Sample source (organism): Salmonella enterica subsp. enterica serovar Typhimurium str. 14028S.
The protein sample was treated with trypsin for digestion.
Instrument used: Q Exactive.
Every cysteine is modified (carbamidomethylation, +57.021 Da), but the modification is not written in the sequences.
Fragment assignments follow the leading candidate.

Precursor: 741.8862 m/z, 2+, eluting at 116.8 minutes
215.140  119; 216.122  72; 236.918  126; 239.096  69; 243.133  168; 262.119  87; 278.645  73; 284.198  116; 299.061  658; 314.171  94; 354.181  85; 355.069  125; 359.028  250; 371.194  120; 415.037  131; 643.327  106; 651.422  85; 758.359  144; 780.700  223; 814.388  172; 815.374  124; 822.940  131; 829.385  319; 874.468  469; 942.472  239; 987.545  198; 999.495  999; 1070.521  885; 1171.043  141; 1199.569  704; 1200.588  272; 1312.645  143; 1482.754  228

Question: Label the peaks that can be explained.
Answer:
y4 643.327
y5 +D 758.359
y6 +A 829.385
y7 +I 942.472
y8 +G 999.495
y9 +A 1070.521
y10 +E 1199.569
y11 +I 1312.645
b3 +VAI 284.198
precursor 1482.754
internal IE-CO 215.140
internal IE 243.133
internal AIE 314.171
internal IEAG 371.194

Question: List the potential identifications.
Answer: VAIEAGIADYWFK (prob. 99%)

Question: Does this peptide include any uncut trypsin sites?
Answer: No site was missed.